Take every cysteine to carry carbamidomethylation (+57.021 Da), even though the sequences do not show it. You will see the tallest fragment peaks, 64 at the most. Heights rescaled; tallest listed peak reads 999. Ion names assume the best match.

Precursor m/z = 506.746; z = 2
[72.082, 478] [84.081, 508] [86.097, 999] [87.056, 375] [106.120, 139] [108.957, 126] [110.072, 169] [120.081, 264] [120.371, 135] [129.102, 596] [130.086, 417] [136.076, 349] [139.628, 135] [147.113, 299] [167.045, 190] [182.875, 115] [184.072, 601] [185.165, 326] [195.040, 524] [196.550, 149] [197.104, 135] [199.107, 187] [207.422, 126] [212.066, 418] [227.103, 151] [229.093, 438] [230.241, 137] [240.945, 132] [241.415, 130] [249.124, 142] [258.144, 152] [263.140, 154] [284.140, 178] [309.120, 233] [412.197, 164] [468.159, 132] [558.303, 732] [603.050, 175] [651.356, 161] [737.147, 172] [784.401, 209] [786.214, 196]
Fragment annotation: {"y(1)": 147.113, "y(4)": 558.303, "y(6)": 784.401, "b(2)": 229.093, "y(1)-H2O": 129.102, "y(1)-NH3": 130.086, "y(2)-NH3": 258.144, "b(2)-NH3": 212.066, "b(3)-NH3": 309.120, "a(1)": 87.056, "internal PWQ": 412.197, "immonium K-NH3": 84.081}
Sequences that fit:
* NNPEPWQK (prob. 0.90)
Modified residues: none | Theoretical neutral mass: 1011.4774 Da | Share of listed intensity explained: 39% | Bond coverage: 3 of 7 | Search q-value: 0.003 | Protein: Cytochrome c oxidase subunit NDUFA4 (NDUFA4, A0A0F6MWY3) | Position in protein: 49-56 | Protein's organism: Sparus aurata | Order taken from the database: P3-E4, P5-Q7

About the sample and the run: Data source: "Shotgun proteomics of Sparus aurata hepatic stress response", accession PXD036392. Material from Sparus aurata was analysed. Experimental condition: material: liver; trial: hypoxia; time: 48 h. Peptides were produced with trypsin as the protease. The peptides were measured on Q Exactive.